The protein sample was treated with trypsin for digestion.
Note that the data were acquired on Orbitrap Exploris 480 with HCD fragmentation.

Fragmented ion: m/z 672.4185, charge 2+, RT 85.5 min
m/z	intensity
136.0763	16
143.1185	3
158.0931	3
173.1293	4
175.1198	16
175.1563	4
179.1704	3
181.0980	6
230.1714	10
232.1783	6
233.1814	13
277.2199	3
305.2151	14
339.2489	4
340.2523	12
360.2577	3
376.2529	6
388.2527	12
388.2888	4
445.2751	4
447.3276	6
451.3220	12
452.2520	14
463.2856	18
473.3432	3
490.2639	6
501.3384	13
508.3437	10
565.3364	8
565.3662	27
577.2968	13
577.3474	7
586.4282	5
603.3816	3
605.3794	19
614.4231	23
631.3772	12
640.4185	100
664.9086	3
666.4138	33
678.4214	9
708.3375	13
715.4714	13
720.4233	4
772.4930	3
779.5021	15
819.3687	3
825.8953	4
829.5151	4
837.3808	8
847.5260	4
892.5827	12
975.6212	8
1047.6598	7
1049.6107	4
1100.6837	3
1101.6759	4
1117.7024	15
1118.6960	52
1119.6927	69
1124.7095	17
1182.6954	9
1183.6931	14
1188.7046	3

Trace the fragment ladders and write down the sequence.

Precursor m/z = 672.4185, charge = 2+, neutral mass = 1342.822 Da.

Reading from the C-terminal end, the y series starts at water plus a proton (19.018):
y1 451.3220: +432.3042 = K(+304.21)
y2 508.3437: +57.0217 = G
y3 565.3662: +57.0225 = G
y4 666.4138: +101.0476 = T
y5 779.5021: +113.0883 = L/I
y6 892.5827: +113.0806 = L/I
End of the y ladder to MH+: 451.25 = M(+15.99) with the terminal +304.21

b ladder, starting at 1.007 for a proton, read from the N-terminus:
b1 452.2520: +451.2447 = M(+15.99) with the terminal +304.21
b2 565.3364: +113.0844 = L/I
b3 678.4214: +113.0850 = L/I

Answer: the peptide is (+304.21)-M(+15.99)LLTGGK(+304.21), with calculated mass 1342.814 Da. The masses do not tell L from I, so that choice is not read from the ladders.

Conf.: very strong, 99%
Marked peaks: y1 = 451.32, y2 = 508.34, y3 = 565.37, y4 = 666.41, y5 = 779.50, y6 = 892.58, b1 = 452.25, b2 = 565.34, b3 = 678.42, b2-CH4SO = 501.34, b3-CH4SO = 614.42, b4-CH4SO = 715.47, b5-CH4SO = 772.49, b6-CH4SO = 829.52, p-CH4SO++ = 640.42, intact tag = 305.22